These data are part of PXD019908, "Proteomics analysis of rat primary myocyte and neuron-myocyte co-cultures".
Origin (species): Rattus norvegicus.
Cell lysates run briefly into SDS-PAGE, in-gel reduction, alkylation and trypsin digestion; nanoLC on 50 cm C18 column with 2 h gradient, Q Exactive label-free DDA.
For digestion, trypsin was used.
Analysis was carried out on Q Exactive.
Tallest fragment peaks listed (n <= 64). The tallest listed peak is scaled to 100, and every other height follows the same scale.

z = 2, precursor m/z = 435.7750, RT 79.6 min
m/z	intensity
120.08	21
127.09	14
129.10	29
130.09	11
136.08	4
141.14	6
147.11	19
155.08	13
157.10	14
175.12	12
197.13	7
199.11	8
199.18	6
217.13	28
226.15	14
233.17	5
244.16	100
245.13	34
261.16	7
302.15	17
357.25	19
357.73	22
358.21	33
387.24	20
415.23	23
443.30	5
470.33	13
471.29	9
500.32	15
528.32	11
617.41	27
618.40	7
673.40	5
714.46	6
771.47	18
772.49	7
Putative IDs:
- VGPFIIPK - firm
Modifications: none
Chemical formula: C44H71N9O9
Calculated mass: 869.5375 Da
Mass error: -2.3 ppm
Backbone bonds with an ion: 7 of 7
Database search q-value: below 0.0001
Protein's organism: Rattus norvegicus
Ion assignments: 147.11 = y1; 244.16 = y2; 357.25 = y3; 470.33 = y4; 617.41 = y5; 714.46 = y6; 357.73 = y6^2; 771.47 = y7; 157.10 = b2; 130.09 = y1-NH3; 129.10 = a2; 226.15 = a3; 127.09 = internal GP-CO; 155.08 = internal GP; 217.13 = internal PF-CO; 233.17 = internal FI-CO; 245.13 = internal PF; 261.16 = internal FI; 302.15 = internal GPF; 358.21 = internal PFI; 415.23 = internal GPFI; 120.08 = F immonium